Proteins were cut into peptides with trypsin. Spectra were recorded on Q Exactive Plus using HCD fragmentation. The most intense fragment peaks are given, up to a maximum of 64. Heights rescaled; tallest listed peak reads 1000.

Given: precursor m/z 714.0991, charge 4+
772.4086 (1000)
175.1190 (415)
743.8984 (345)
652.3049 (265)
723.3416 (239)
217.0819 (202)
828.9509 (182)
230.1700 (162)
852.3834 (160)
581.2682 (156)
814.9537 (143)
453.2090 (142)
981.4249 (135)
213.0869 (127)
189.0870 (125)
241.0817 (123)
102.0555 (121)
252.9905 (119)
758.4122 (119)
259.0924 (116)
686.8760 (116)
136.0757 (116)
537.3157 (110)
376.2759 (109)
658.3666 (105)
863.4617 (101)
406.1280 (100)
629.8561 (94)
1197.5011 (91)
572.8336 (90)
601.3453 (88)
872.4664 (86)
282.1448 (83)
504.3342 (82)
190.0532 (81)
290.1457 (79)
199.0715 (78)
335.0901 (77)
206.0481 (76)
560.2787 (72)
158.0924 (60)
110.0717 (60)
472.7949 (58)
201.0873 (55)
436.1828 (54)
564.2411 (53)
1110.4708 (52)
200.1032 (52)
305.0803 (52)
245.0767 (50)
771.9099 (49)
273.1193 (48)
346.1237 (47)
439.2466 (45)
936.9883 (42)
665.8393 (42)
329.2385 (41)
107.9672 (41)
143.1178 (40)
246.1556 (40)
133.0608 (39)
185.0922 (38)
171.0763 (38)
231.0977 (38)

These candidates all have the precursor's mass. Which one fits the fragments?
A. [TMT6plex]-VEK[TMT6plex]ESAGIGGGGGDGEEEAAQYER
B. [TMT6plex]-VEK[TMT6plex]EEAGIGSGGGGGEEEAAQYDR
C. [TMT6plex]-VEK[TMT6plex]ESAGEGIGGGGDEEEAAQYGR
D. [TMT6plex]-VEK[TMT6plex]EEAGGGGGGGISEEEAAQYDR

Candidate D. b and y ions matched: 3 for A, 17 for B, 4 for C and 23 for D.

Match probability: 99%
Peak annotations: 772.4086: b13++; 175.1190: y1; 743.8984: b12++; 652.3049: y5; 723.3416: y6; 217.0819: int(SE); 828.9509: b14++; 230.1700: whole tag; 852.3834: y7; 581.2682: y4; 453.2090: y3; 981.4249: y8; 189.0870: int(SE-CO); 241.0817: int(EE-H2O); 102.0555: imm. E; 259.0924: int(EE); 686.8760: b10++; 136.0757: imm. Y; 537.3157: b5++; 658.3666: b9++; 863.4617: b15-H2O++; 629.8561: b8++; 1197.5011: y10; 572.8336: b6++; 601.3453: b7++; 872.4664: b15++; 290.1457: y2; 199.0715: int(SE-H2O); 158.0924: y1-NH3; 472.7949: b4++; 201.0873: int(EA); 436.1828: y3-NH3; 564.2411: y4-NH3; 1110.4708: y9; 200.1032: int(AQ); 273.1193: y2-NH3; 346.1237: int(SEE); 936.9883: b16++; 329.2385: b1; 231.0977: int(EE-CO)